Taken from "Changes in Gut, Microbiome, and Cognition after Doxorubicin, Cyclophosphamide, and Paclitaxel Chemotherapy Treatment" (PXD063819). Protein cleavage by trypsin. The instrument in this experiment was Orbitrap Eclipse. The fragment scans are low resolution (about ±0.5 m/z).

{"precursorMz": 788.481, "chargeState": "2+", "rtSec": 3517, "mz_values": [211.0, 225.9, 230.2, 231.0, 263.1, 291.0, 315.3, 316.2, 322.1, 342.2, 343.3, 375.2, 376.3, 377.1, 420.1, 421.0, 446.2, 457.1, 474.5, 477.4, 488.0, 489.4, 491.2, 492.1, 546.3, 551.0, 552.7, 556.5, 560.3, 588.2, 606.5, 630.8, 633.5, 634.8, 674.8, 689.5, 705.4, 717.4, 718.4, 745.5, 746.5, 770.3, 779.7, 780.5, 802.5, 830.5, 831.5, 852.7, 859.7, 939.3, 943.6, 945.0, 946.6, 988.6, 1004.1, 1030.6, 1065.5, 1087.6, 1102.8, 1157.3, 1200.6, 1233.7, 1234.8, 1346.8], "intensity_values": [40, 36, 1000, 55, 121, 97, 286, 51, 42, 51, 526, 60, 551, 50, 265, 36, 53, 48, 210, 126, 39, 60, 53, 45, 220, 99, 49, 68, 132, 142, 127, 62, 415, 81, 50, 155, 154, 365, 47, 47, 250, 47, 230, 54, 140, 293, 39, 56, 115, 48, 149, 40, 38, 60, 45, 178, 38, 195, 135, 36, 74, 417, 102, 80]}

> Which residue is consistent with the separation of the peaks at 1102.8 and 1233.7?
They sit 130.9 apart, and that matches methionine (M) (residue mass 131.0).

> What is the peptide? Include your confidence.
[+229.1629]-IMNEILSGIK[+229.1629] - 0.99

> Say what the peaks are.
[(376.3, "y1"), (343.3, "b1"), (1233.7, "y9"), (633.5, "y4"), (717.4, "b4"), (830.5, "b5"), (315.3, "a1"), (746.5, "y5"), (779.7, "parent-H2O^2"), (546.3, "y3"), (474.5, "b2"), (1087.6, "b8"), (1030.6, "b7"), (689.5, "a4"), (943.6, "b6"), (588.2, "b3"), (1102.8, "y8"), (560.3, "a3"), (859.7, "y6"), (1234.8, "y9 13C"), (1200.6, "b9"), (489.4, "y2"), (988.6, "y7"), (377.1, "y1 13C"), (718.4, "b4 13C"), (831.5, "b5 13C")]

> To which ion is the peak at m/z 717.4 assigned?
Identity of m/z 717.4: b4 - the first 4 residues (IMNE), charge 1+.

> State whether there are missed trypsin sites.
Zero missed sites.

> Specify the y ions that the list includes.
y1, y2, y3, y4, y5, y6, y7, y8 and y9.

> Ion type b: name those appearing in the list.
b1, b2, b3, b4, b5, b6, b7, b8 and b9.